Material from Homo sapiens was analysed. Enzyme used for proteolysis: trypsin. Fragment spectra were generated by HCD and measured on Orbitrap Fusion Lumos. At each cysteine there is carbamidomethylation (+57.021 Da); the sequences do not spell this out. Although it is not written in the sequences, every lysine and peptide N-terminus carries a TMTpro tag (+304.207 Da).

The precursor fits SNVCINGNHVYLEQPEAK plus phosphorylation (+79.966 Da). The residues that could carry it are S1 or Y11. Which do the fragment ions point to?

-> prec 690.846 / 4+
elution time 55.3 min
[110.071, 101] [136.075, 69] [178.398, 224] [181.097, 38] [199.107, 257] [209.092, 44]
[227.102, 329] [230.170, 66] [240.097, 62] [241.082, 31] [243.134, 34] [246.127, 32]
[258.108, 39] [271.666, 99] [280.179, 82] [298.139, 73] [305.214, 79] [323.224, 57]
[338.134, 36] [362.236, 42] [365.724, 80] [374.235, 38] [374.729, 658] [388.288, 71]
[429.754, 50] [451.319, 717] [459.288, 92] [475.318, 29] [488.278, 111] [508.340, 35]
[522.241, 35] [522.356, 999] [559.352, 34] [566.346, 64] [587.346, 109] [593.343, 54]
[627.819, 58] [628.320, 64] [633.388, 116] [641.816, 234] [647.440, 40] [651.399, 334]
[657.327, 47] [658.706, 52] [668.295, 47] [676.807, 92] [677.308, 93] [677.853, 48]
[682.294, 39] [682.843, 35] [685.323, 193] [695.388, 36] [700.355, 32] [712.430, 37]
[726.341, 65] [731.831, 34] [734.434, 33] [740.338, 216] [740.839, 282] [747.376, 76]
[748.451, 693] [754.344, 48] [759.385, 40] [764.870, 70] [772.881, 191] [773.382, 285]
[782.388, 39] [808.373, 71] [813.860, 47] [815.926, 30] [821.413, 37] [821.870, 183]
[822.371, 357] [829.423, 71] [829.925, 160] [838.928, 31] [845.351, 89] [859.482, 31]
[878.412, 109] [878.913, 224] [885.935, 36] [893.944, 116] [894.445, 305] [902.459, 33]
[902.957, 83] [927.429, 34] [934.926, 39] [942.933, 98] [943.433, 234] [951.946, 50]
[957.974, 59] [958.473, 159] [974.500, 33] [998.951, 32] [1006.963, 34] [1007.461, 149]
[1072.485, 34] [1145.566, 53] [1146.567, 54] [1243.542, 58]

The ions b3 at 685.323, b10^2 at 740.338 and b4 at 845.351 fit S1 and not Y11. The residue carrying it is S1: S(+79.97)NVCINGNHVYLEQPEAK.

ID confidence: 99%
Peaks accounted for:
y2: 522.356
y1: 451.319
y4: 748.451
y4^2: 374.729
b11^2+i: 822.371
y3: 651.399
PE internal: 227.102
b11-H3PO4^2+i: 773.382
b10^2+i: 740.839
PE-CO internal: 199.107
b9-H3PO4^2: 641.816
b12^2+i: 878.913
b10^2: 740.338
b3: 685.323
b11-H3PO4^2: 772.881
b11^2: 821.870
y3-H2O: 633.388
b13-H3PO4^2: 893.944
b2-H3PO4: 488.278
b12^2: 878.412
b3-H3PO4: 587.346
Imm-H: 110.071
b13^2: 942.933
b4: 845.351
y4-H2O^2: 365.724
cleaved tag: 305.214
b4-H3PO4: 747.376
PEA internal: 298.139
b12-H3PO4^2: 829.423
Imm-Y: 136.075
EQ-H2O internal: 240.097
b14-H3PO4^2: 957.974
b8: 1243.542
b8-H3PO4+i: 1146.567
b8-H3PO4: 1145.566
y5-H2O^2: 429.754
a3: 657.327
b3-NH3: 668.295
PE-H2O internal: 209.092
EQ internal: 258.108
b9-NH3^2: 682.294
b10-NH3^2: 731.831
LE internal: 243.134
b6: 1072.485
b14^2: 1006.963
b6-H3PO4: 974.500
y5-NH3: 859.482